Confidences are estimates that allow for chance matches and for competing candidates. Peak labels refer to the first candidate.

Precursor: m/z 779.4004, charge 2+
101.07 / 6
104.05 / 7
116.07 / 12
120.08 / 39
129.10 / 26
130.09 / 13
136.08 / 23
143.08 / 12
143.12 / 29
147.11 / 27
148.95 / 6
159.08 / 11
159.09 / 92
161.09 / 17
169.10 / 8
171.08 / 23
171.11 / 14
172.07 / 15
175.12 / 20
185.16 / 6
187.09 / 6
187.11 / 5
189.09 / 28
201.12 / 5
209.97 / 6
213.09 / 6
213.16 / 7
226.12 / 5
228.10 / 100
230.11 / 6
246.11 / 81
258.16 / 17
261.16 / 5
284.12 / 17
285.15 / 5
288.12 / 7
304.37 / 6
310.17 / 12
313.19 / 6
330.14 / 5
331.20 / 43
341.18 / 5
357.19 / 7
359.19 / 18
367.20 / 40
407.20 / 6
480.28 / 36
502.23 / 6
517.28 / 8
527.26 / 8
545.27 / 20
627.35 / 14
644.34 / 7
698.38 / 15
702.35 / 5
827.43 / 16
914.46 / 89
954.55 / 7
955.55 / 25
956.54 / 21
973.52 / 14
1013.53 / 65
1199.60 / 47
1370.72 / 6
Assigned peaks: 120.08: F immonium; 129.10: y1-H2O; 130.09: y1-NH3; 136.08: Y immonium; 143.12: internal GL-CO; 147.11: y1; 159.08: internal TG; 159.09: W immonium; 161.09: a2; 169.10: internal VS-H2O; 171.08: b2-H2O; 171.11: internal GL; 187.11: internal VS; 189.09: b2; 228.10: b3-H2O; 246.11: b3; 261.16: internal FL; 288.12: internal SEA; 310.17: y2; 331.20: a4; 341.18: b4-H2O; 357.19: internal GLW; 359.19: b4; 367.20: y3; 480.28: y4; 502.23: internal WVSE; 517.28: a5; 527.26: b5-H2O; 545.27: b5; 627.35: y5; 644.34: b6; 698.38: y6; 827.43: y7; 914.46: y8; 1013.53: y9; 1199.60: y10
Proposed sequence: STGLWVSEAFLGYK
Probability: 0.99
PTMs: none
Monoisotopic mass: 1556.7875 Da
Bonds covered: 12 of 13
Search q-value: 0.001
Measured neutral mass: 1556.786 Da
Stretches of unproven order: S1-T2

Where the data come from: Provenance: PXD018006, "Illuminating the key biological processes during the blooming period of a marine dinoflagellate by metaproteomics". The origin of the sample is Prorocentrum donghaiense. Metaproteomic comparison of field-collected cells of the bloom-forming marine dinoflagellate Prorocentrum donghaiense at non-bloom, mid-bloom and late-bloom stages, asking how high biomass growth is sustained under low CO2 and inorganic nutrients. The deposited runs appear to be high-pH fractions of peptide samples. The sample: material: cells (field phytoplankton); setting: coastal sea, dinoflagellate bloom area; extract: tryptic peptides, high-pH reversed-phase fraction. The proteins underwent trypsin digestion. Instrument: Q Exactive HF, HCD.